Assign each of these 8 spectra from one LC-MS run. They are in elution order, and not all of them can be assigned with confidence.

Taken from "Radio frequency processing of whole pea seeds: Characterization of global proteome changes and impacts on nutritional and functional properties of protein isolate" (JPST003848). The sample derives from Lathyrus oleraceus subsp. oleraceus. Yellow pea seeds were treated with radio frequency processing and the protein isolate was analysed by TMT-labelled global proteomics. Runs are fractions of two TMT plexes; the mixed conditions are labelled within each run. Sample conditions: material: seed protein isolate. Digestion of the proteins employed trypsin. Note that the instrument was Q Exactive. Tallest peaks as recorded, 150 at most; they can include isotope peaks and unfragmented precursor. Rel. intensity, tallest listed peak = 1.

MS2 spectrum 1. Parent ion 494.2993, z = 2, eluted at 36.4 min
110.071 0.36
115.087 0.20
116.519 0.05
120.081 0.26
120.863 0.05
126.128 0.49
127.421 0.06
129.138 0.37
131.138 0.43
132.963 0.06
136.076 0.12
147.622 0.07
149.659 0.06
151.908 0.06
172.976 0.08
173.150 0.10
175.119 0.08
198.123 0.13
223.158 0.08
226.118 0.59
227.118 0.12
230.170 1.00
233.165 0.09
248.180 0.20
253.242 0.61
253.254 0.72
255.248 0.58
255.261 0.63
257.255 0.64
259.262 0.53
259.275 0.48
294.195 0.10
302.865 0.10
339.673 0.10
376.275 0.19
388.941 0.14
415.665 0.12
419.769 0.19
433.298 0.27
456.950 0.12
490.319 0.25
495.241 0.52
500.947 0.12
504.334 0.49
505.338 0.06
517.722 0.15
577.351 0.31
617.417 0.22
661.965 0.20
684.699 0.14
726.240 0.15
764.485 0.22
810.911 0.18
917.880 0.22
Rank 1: no reliable match
Measured neutral mass: 986.584 Da

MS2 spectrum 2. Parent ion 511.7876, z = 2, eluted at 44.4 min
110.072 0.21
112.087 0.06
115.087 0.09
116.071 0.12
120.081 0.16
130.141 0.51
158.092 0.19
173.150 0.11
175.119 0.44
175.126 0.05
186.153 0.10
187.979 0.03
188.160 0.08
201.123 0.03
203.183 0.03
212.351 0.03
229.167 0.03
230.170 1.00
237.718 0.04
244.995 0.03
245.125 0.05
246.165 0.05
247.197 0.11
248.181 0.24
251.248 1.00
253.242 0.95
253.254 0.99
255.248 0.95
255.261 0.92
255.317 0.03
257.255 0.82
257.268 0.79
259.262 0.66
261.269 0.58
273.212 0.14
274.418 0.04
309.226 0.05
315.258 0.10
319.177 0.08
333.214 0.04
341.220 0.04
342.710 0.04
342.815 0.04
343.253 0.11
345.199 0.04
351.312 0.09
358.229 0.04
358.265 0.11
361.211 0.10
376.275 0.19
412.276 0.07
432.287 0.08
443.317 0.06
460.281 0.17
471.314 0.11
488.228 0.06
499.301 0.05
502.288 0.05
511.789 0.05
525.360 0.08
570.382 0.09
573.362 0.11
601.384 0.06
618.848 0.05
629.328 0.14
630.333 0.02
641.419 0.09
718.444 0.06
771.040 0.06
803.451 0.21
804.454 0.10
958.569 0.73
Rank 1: unknown
Measured neutral mass: 1021.561 Da

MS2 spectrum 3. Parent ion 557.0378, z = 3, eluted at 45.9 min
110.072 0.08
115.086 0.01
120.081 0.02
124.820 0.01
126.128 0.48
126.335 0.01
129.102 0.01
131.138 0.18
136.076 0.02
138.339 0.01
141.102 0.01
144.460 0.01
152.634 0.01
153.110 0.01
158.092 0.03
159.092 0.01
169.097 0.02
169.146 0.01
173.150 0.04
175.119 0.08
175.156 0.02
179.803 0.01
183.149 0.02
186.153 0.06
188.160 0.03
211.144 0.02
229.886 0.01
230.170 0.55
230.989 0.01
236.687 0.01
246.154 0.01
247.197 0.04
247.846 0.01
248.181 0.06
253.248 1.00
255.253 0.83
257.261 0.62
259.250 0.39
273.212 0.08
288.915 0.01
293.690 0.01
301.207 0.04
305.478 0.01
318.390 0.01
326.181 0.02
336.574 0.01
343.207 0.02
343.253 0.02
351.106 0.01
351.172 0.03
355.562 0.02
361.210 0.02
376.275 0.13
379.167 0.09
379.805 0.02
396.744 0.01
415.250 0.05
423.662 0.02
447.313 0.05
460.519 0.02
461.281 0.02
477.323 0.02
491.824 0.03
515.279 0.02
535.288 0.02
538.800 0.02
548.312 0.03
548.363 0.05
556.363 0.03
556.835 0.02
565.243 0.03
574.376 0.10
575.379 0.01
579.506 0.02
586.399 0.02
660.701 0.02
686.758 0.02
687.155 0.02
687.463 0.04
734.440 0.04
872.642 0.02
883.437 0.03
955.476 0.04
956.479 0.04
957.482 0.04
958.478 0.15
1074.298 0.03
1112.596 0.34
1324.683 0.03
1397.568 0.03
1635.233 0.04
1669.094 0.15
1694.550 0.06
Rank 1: (tmt)-ANPIK(tmt)LPTK(tmt) (0.90)
Chemical formula: C69[13C]12H140N15[15N]3O18
Theoretical neutral mass: 1668.0907 Da
Bonds covered: 6 of 8
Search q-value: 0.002
From protein: protein disulfide-isomerase (KIW84_058213, A0A9D4X5R9)
Taxon: Pisum sativum
Measured neutral mass: 1668.092 Da
Order not fixed by the main ion series: P3-K5
Assigned peaks: reporter ion 126.128 | reporter ion 131.138 | intact tag 230.170 | a1+ 273.212 | b1+ 301.207 | y1+ 376.275 | b2+ 415.250 | y2+ 477.323 | b5++ 491.824 | b6++ 548.363 | y3-H2O+ 556.363 | y3+ 574.376 | y3+ iso1 575.379 | y4+ 687.463 | precursor+ 1669.094

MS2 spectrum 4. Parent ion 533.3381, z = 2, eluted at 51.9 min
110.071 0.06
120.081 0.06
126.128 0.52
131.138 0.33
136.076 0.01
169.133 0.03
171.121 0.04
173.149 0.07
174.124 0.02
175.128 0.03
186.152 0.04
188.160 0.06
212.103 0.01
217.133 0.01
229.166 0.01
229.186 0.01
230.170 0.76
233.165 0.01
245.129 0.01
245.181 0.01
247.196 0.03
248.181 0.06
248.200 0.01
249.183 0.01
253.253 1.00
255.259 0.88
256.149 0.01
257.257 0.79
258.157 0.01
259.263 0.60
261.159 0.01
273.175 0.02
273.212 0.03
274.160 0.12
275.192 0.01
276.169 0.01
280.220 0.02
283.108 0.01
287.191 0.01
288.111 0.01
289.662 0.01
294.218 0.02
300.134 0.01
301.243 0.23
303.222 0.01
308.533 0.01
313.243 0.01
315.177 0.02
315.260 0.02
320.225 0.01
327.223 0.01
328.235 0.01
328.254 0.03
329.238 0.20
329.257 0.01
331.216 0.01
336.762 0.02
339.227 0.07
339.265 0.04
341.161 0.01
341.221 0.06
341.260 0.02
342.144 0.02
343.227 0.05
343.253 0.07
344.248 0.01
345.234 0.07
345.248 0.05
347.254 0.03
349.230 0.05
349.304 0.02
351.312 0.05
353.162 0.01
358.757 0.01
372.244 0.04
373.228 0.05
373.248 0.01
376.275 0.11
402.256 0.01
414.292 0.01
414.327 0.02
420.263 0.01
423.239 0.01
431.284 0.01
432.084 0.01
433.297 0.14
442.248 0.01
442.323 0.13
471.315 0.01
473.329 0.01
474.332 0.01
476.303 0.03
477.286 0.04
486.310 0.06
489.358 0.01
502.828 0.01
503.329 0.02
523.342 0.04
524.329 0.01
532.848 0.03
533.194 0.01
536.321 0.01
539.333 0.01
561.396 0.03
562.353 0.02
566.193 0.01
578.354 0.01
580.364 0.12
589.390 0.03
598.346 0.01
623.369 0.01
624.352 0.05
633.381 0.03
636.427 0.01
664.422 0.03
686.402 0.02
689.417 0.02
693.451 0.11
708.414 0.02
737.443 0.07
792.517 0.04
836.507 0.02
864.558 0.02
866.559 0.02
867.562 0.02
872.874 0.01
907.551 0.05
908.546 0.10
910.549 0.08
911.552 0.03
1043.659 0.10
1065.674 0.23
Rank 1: none found
Measured neutral mass: 1064.662 Da

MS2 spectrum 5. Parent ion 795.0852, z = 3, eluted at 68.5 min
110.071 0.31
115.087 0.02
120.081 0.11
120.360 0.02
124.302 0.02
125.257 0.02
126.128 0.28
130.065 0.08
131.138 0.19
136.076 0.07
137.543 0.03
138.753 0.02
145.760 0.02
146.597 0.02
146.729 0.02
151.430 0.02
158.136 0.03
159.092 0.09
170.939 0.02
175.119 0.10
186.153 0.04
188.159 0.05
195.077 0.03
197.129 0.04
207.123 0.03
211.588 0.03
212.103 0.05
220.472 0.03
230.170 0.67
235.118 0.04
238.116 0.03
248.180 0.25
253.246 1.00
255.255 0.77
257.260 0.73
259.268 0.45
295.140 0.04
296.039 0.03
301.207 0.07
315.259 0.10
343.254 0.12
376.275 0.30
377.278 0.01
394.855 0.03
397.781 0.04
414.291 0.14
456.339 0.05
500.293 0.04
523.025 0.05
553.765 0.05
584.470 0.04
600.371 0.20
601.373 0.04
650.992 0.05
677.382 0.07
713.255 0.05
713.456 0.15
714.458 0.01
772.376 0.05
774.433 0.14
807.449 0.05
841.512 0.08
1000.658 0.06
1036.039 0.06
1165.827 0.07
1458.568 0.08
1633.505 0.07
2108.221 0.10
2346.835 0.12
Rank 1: (tmt)-IAWIQWSHPNM(ox)PWDK(tmt) (0.90)
Chemical formula: C107[13C]8H165N25[15N]2O26S
Theoretical neutral mass: 2382.2349 Da
Bonds covered: 8 of 14
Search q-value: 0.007
Measured neutral mass: 2382.234 Da
Order not fixed by the main ion series: W6-M11, W13-D14
Assigned peaks: Imm-H 110.071 | reporter ion 126.128 | reporter ion 131.138 | Imm-W 159.092 | intact tag 230.170 | a1+ 315.259 | b1+ 343.254 | y1+ 376.275 | y1+ iso1 377.278 | b2+ 414.291 | b3+ 600.371 | b3+ iso1 601.373 | y3+ 677.382 | b4+ 713.456 | b4+ iso1 714.458 | y4+ 774.433 | b5+ 841.512

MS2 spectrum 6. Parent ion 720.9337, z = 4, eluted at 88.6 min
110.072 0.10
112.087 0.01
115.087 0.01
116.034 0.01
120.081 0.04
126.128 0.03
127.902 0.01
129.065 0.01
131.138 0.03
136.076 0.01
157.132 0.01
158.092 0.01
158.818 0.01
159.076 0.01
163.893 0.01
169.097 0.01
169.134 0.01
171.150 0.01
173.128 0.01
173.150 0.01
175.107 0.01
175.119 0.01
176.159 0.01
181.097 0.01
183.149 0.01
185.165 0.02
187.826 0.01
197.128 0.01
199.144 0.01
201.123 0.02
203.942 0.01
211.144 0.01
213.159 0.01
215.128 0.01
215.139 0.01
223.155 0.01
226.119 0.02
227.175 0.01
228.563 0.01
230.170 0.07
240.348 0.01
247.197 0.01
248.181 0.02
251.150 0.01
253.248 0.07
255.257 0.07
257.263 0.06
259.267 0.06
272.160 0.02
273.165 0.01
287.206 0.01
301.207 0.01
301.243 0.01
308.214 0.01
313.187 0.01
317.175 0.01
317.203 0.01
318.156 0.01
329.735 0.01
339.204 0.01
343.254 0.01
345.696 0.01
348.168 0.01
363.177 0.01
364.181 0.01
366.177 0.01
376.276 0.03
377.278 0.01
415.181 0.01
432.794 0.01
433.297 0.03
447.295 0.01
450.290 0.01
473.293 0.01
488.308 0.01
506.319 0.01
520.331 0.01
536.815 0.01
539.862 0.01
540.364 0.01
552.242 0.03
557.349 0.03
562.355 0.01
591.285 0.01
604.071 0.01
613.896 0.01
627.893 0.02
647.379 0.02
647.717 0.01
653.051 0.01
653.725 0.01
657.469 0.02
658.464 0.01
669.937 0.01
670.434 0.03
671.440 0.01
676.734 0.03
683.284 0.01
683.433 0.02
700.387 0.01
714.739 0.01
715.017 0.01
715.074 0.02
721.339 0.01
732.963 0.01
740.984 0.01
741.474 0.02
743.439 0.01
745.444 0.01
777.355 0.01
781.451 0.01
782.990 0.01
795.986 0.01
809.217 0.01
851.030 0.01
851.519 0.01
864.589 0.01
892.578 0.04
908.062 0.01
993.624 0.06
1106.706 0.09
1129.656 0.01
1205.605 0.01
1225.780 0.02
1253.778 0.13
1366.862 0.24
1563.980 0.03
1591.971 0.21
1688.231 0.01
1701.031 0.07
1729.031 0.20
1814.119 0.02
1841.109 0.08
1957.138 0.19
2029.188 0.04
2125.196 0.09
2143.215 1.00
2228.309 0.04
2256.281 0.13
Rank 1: none found
Measured neutral mass: 2879.706 Da

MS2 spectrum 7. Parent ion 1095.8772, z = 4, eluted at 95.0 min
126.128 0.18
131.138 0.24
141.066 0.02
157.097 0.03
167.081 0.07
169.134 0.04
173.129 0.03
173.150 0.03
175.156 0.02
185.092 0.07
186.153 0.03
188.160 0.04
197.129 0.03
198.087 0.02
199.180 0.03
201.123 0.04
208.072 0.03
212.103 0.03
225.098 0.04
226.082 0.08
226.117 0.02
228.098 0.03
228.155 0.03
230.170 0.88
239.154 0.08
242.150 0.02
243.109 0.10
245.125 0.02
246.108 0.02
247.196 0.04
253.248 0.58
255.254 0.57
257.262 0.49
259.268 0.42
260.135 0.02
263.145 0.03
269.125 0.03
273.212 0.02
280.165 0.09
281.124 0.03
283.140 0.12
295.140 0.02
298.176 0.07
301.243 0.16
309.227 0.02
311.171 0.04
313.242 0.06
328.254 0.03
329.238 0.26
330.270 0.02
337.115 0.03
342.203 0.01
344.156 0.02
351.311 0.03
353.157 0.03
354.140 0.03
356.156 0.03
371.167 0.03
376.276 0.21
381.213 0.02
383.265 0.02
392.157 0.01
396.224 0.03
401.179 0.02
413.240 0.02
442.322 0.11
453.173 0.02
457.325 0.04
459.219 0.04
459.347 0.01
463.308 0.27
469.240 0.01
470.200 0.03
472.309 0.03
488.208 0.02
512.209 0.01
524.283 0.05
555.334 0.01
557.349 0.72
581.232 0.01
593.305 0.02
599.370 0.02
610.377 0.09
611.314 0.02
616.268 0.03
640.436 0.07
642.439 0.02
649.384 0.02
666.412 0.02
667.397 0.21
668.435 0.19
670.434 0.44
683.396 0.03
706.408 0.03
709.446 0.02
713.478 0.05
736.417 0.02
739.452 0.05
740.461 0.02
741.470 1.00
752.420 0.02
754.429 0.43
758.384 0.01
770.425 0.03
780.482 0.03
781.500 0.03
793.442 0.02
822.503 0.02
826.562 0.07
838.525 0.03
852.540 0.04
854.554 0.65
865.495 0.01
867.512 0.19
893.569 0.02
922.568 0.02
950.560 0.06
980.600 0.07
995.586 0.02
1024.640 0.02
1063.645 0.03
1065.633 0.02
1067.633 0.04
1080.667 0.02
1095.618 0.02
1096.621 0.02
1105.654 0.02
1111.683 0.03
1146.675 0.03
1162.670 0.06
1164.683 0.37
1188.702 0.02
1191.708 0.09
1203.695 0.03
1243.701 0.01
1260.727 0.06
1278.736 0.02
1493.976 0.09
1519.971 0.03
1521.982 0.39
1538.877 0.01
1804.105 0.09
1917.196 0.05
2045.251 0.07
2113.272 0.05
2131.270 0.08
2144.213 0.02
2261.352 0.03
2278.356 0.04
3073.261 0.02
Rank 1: unassigned
Measured neutral mass: 4379.480 Da

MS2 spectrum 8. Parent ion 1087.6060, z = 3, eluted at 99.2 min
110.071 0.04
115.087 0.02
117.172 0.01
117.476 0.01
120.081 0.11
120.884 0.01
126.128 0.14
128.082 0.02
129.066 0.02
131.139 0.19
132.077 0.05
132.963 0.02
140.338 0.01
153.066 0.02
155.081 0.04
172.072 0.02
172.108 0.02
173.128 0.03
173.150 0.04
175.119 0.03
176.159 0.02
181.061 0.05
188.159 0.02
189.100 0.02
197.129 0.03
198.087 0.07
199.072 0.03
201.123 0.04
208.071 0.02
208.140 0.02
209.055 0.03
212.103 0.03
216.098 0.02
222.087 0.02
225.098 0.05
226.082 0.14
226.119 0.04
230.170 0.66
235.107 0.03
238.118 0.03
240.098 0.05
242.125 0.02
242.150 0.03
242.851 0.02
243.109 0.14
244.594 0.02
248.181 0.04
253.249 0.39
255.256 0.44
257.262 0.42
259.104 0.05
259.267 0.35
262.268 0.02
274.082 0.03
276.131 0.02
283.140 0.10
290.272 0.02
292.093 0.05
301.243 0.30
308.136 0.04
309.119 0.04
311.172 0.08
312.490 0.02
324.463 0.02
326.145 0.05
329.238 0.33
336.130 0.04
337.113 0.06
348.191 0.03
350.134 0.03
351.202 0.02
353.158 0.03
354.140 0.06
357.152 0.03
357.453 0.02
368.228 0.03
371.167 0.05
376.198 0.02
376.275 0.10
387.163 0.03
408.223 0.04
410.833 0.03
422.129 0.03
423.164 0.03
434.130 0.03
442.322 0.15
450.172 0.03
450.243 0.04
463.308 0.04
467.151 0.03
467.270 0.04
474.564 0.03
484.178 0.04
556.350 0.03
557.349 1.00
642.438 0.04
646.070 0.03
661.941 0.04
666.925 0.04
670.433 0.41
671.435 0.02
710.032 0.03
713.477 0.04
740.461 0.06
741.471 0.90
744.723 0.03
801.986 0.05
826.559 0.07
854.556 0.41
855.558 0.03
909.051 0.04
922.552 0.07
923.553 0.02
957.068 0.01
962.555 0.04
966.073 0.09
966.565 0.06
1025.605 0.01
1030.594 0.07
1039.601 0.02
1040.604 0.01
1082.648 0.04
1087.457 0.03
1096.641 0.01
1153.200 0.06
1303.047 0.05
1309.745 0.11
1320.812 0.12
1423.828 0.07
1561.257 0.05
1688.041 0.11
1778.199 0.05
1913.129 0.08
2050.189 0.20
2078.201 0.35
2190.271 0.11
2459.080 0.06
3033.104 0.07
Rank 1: unknown
Measured neutral mass: 3259.796 Da